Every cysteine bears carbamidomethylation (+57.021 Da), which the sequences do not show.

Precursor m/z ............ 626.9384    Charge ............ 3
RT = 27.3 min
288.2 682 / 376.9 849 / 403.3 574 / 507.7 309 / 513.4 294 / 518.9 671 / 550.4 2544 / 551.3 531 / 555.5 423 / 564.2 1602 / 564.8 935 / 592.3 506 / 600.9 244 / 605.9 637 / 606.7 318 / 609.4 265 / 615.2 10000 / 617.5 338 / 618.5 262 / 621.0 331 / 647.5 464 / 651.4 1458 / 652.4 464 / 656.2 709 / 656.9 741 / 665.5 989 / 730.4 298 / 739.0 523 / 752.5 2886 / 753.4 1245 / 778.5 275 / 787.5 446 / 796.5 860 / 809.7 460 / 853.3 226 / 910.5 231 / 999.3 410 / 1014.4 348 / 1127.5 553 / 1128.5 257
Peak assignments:
y2 +IR: 288.2
y3 +D: 403.3
y4 +F: 550.4
y5 +T: 651.4
y6 +T: 752.5
y6^2: 376.9
y8^2 +CI: 513.4
b8: 1014.4
b8^2: 507.7
b9 +I: 1127.5
b9^2: 564.2
b10^2 +T: 615.2
b11^2 +T: 665.5
b12^2 +F: 739.0
b13^2 +D: 796.5
b10-H2O^2: 605.9
y4+i: 551.3
y5+i: 652.4
y6+i: 753.4
b9+i: 1128.5
Sequence: KDYCGDDCITTFDIR
Conf.: 0.99
Molecular formula: C78H119N21O29S2 | Intensity explained: 76% | Backbone bonds with an ion: 7 of 14 | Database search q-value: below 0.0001 | Order not shown by the fragments: K1-D7, I14-R15

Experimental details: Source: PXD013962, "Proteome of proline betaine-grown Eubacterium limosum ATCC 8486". Sample organism: Eubacterium limosum. The sample: strain: ATCC 8486; material: cells; medium: defined medium with 50 mM proline betaine; treatment: growth substrate proline betaine. The peptides result from digestion with trypsin. The data come from Orbitrap Fusion. Low-resolution MS/MS; allow 0.5 m/z on fragment masses.